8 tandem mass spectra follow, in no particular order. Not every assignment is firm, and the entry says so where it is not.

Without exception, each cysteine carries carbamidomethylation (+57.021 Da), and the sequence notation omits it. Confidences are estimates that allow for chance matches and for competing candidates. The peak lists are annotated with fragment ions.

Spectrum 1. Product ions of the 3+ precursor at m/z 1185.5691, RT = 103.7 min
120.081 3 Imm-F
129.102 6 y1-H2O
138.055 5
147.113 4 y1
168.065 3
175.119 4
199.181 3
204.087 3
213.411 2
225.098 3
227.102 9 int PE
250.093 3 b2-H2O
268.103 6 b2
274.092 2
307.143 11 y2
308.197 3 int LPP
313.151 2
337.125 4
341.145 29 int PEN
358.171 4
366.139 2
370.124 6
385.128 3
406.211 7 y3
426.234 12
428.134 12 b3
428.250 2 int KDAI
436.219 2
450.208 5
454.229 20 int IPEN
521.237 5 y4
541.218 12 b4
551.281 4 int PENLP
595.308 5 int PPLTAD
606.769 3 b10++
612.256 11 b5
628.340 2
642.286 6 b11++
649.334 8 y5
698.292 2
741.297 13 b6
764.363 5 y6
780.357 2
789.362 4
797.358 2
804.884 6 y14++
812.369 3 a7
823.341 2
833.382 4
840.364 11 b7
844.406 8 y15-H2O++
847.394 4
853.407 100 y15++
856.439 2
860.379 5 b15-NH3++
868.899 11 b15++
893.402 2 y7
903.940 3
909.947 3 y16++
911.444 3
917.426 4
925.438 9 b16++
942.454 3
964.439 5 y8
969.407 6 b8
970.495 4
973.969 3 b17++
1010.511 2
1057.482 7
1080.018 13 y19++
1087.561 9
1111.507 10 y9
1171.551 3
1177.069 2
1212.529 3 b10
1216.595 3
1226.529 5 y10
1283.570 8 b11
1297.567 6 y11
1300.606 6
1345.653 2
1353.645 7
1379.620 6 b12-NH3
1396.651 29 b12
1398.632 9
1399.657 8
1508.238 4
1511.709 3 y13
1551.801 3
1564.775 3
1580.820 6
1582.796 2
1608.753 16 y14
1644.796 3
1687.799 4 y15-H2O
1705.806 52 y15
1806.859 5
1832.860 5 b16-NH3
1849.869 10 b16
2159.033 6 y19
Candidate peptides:
  (+43.01)-SHCIAEVEKDAIPENLPPLTADFAEDKDVCK (confidence 85%)
  something unlisted (confidence 15%)
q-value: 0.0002; Source protein: Albumin (ALB, P02769); Protein's organism: Bos taurus; Residues the ladder does not order: S1-H2, K9-D10, P13-N15, L19-T20

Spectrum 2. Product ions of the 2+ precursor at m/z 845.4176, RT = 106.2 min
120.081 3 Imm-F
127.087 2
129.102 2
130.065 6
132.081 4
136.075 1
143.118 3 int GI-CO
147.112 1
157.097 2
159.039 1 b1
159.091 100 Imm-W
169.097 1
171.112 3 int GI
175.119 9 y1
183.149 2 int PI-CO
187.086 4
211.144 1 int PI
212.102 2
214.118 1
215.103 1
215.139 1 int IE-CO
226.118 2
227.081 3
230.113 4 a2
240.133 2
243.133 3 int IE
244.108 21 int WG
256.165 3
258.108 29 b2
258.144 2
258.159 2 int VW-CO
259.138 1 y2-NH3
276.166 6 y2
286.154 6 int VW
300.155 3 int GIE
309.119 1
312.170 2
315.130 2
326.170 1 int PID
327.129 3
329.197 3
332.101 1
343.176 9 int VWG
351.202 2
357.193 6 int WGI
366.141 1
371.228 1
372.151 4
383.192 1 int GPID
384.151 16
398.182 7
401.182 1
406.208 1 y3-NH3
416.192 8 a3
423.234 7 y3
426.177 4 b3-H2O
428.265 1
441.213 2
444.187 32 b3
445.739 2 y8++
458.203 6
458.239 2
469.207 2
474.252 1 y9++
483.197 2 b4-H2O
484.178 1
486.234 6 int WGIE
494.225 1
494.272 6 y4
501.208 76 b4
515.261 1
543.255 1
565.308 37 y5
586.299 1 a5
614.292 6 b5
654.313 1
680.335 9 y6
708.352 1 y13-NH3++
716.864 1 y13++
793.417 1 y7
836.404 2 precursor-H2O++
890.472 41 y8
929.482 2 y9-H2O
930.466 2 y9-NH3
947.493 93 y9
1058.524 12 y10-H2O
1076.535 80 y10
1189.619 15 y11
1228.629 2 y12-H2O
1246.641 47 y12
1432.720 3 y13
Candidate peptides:
  (+43.01)-DVWGIEGPIDAAFTR (confidence 85%)
  something unlisted (confidence 15%)
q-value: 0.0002; Source protein: Vitronectin (VTN, P04004); Protein's organism: Homo sapiens; Residues the ladder does not order: none

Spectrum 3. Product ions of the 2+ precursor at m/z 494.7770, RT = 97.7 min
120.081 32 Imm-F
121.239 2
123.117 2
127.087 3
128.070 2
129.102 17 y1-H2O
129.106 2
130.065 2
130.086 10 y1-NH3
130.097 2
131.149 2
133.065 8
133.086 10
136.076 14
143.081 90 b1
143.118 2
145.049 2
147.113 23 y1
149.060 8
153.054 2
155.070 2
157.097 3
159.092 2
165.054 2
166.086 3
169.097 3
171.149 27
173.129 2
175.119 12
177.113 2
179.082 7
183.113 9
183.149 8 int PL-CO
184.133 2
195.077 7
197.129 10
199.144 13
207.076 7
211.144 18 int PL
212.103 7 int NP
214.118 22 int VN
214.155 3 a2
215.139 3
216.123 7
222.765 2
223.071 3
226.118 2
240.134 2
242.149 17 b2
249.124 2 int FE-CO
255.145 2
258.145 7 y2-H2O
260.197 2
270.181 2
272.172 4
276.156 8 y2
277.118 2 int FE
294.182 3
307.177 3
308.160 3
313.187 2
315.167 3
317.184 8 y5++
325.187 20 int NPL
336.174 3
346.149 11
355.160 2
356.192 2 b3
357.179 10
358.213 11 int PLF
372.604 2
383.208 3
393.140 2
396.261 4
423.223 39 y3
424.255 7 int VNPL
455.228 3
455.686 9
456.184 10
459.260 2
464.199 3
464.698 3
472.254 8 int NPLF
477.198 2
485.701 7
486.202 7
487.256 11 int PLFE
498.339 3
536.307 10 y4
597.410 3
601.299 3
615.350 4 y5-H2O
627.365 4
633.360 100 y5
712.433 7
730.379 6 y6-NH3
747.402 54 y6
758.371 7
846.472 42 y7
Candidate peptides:
  (+43.01)-VVNPLFEK (confidence 85%)
  something unlisted (confidence 15%)
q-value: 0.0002; Source protein: Large ribosomal subunit protein eL8 (RPL7A, P62424); Protein's organism: Homo sapiens; Residues the ladder does not order: none

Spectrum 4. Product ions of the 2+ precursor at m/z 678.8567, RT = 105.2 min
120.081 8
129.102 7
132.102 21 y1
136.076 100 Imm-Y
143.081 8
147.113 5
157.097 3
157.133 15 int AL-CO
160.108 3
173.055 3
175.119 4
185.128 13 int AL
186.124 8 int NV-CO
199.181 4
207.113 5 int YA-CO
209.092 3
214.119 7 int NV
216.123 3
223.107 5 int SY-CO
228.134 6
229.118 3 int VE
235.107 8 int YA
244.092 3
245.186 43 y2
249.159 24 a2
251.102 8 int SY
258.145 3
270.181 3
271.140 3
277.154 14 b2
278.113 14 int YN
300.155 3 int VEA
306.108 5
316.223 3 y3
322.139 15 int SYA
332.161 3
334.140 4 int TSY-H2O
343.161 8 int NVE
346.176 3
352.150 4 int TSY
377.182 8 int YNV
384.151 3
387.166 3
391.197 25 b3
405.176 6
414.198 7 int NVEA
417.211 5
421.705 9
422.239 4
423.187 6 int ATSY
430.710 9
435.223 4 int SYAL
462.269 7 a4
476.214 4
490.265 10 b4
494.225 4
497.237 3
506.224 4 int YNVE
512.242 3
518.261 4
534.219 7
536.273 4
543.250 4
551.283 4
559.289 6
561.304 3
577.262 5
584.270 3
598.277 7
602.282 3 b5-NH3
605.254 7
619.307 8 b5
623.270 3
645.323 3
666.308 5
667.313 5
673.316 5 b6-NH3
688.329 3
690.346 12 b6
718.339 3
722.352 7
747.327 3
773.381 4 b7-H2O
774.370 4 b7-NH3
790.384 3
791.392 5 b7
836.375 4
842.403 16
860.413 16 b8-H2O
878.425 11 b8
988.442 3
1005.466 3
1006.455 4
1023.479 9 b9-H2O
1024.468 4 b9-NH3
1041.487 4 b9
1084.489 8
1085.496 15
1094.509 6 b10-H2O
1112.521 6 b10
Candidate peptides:
  LYNVEATSYALL (confidence 99%)
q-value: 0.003; Cleavage: one end was not made by the enzyme; Residues the ladder does not order: L1-Y2

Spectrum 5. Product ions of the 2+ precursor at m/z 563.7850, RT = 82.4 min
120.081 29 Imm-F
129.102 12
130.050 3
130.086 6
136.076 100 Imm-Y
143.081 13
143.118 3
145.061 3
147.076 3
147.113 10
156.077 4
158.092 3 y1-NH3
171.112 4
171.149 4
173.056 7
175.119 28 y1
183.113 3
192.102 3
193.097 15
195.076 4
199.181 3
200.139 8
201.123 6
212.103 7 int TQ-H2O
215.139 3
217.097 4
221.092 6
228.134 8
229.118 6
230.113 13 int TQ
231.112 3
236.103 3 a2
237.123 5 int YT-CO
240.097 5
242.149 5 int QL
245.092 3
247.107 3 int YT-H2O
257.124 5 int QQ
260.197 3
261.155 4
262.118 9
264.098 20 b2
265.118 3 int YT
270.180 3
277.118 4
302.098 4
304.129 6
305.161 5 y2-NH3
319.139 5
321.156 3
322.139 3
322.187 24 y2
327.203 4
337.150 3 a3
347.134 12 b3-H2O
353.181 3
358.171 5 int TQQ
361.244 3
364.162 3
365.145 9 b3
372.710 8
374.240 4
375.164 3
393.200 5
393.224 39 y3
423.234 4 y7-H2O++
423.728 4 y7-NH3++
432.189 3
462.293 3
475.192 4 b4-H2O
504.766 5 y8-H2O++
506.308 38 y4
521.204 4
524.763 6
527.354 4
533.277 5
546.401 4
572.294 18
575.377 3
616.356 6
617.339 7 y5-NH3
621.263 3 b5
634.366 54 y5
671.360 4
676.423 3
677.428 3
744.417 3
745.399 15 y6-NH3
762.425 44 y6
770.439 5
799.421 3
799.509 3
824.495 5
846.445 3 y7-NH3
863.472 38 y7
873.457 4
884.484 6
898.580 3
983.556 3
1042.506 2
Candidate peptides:
  (+43.01)-GYTQQLAFR (confidence 85%)
  something unlisted (confidence 15%)
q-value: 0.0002; Residues the ladder does not order: G1-Y2

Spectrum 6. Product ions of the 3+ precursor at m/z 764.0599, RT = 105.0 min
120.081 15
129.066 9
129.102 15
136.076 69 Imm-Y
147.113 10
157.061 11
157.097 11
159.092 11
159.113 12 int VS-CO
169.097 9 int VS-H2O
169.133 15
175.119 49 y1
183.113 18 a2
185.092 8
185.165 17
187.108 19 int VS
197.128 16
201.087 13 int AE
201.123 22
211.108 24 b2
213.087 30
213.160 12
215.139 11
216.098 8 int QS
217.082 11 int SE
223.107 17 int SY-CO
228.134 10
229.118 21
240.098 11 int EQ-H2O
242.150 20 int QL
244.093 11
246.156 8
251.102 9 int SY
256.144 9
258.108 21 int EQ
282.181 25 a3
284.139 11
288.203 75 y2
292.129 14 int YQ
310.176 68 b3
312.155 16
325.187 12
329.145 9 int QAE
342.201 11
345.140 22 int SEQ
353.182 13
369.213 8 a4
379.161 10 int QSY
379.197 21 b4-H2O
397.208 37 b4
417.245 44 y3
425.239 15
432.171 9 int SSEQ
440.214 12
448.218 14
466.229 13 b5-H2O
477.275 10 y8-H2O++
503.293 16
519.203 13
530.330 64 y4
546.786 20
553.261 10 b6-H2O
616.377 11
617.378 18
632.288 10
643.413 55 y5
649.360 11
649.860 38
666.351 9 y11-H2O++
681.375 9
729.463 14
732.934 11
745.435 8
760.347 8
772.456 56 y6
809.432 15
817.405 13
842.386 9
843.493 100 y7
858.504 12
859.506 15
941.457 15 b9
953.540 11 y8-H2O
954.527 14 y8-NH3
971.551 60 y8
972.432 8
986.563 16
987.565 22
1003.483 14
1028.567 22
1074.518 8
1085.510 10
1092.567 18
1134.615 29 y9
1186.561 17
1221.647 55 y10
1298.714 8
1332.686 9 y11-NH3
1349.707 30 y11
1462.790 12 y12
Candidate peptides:
  Q(-17.03)VVSSSEQLQSYQAEIIELR (confidence 35%)
  something unlisted (confidence 65%)

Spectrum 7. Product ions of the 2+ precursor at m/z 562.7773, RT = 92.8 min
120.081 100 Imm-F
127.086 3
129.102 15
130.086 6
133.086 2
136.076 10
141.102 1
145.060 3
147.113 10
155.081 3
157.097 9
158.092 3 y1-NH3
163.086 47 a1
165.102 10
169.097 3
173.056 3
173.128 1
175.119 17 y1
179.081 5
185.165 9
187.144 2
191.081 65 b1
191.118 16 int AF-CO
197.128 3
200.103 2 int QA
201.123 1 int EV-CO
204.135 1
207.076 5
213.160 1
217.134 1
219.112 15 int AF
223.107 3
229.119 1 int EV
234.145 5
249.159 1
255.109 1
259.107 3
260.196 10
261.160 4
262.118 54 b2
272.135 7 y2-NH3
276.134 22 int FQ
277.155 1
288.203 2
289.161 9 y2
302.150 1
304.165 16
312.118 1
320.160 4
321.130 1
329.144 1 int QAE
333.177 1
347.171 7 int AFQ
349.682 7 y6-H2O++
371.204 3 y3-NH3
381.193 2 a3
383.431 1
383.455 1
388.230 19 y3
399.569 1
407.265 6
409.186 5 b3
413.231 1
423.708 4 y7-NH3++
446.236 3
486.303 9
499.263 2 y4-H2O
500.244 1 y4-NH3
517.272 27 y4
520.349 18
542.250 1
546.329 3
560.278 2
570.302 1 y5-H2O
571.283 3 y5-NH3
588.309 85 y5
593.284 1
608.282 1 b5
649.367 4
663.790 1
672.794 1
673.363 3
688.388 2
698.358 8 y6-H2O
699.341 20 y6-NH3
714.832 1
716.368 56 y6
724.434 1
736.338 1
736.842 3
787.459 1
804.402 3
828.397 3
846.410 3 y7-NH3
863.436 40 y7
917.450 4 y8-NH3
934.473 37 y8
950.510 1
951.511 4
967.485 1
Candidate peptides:
  (+43.01)-FAFQAEVNR (confidence 90%)
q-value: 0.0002; Source protein: Endoplasmin (HSP90B1, P14625); Protein's organism: Homo sapiens; Residues the ladder does not order: none

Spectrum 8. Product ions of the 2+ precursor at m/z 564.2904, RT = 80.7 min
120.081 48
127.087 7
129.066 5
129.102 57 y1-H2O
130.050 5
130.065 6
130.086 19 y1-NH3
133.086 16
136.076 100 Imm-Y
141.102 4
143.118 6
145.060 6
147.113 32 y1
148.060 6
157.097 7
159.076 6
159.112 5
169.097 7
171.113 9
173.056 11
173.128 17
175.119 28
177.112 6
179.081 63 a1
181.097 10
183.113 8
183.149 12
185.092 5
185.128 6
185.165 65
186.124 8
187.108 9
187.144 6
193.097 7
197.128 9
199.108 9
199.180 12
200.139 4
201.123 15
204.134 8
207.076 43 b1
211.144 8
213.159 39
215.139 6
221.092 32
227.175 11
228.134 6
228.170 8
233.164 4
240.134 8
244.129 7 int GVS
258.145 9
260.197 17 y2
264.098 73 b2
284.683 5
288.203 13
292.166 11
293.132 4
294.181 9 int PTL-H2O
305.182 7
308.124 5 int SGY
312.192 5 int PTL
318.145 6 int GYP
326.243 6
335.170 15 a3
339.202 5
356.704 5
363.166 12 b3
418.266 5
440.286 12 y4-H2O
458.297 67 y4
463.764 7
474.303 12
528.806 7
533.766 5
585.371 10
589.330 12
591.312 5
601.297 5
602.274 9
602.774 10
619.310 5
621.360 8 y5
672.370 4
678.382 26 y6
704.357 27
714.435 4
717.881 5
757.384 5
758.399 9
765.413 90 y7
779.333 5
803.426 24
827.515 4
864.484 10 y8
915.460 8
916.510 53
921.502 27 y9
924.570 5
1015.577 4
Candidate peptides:
  (+43.01)-YGVSGYPTLK (confidence 90%)
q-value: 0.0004; Source protein: Protein disulfide-isomerase A3 (PDIA3, P30101); Protein's organism: Homo sapiens; Residues the ladder does not order: P7-T8

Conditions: Sample origin: Homo sapiens. The sample: strain: LX-2; material: hepatic stellate cells (live-cell labeling); comparison: 20 µM DP-PT probe versus 20 µM DP-PT probe plus 100 µM DP. Proteins were proteolysed with trypsin. Instrument: Q Exactive, HCD.